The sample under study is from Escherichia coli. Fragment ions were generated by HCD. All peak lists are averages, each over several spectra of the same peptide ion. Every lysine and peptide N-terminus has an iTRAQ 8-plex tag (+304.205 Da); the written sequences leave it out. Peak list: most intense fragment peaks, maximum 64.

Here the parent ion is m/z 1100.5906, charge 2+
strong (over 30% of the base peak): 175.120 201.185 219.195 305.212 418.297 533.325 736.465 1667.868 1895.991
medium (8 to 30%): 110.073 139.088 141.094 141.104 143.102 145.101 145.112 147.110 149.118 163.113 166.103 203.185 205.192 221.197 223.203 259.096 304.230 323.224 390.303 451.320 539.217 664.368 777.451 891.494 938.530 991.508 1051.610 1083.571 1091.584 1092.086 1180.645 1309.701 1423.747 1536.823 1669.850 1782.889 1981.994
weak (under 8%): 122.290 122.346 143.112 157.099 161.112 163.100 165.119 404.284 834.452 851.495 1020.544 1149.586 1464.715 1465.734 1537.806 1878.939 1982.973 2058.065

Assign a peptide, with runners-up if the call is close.
LDMLNEELSDKER, high

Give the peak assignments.
y1 at 175.12; internal EE at 259.10; intact tag at 305.21; a1 at 390.30; b1 at 418.30; b2 at 533.33; b3 at 664.37; y3 at 736.47; b4 at 777.45; y11++ at 834.45; y4 at 851.50; b5 at 891.49; y5 at 938.53; b6 at 1020.54; y6 at 1051.61; precursor-H2O++ at 1091.58; precursor-NH3++ at 1092.09; b7 at 1149.59; y7 at 1180.65; y8 at 1309.70; y9 at 1423.75; b10 at 1464.72; b10 isotope at 1465.73; y10 at 1536.82; y10 isotope at 1537.81; y11 at 1667.87; y12 at 1782.89

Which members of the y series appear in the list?
y1, y3, y4, y5, y6, y7, y8, y9, y10, y11 and y12.

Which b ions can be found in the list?
b1, b2, b3, b4, b5, b6, b7 and b10.

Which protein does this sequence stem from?
Chaperone protein ClpB (clpB, P63284), residues 441 to 453.

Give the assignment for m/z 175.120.
The identity of the m/z 175.120 peak is y1: the last residue (R), charge 1+.